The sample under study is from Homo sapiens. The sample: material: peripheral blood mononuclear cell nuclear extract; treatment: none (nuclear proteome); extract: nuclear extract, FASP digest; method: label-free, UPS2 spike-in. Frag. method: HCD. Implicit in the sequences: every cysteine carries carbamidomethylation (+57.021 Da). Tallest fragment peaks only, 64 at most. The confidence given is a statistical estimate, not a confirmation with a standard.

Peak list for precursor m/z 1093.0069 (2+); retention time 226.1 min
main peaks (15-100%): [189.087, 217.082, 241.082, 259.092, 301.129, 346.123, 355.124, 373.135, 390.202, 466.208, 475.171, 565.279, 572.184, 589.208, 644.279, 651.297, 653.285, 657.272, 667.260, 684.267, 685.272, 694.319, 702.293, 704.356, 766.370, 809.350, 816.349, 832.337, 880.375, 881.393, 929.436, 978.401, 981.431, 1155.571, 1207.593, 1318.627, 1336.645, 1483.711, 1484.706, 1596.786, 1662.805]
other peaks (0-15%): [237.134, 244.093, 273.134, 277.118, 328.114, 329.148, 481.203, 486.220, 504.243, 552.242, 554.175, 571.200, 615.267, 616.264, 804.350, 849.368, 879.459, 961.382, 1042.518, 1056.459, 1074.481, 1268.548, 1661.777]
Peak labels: y2 +YF (329.148), y3 +H (466.208), y4 +V (565.279), y5 +E (694.319), y6 +D (809.350), y7 +A (880.375), y8 +T (981.431), y10 +II (1207.593), y11 +E (1336.645), y12 +F (1483.711), y13 +L (1596.786), b2 +SE (217.082), b3 +E (346.123), b4 +E (475.171), b5 +N (589.208), b6 +L (702.293), b7 +F (849.368), b8 +E (978.401), y11-H2O (1318.627), b3-H2O (328.114), b5-H2O (571.200), b5-NH3 (572.184), b6-NH3 (685.272), b7-NH3 (832.337), b8-NH3 (961.382), b9-NH3 (1074.481), a2 (189.087), int VH (237.134), int EE-H2O (241.082), int EN (244.093), int EE (259.092), int HY-CO (273.134), int FE (277.118), int HY (301.129), int EEN-H2O (355.124), int EEN (373.135), int LFE (390.202), int DEVH (481.203), int EENL (486.220), int ENLF (504.243), y12 M+1 (1484.706)
Top hit: SEEENLFEIITADEVHYF [99%]
Modifications: none; Formula: C99H141N21O35; Precursor mass error: +4.3 ppm; Explained intensity: 74%; Backbone bonds with an ion: 14 of 17; Protein: Pleckstrin (PLEK, P08567); Organism: Homo sapiens; Measured neutral mass: 2183.999 Da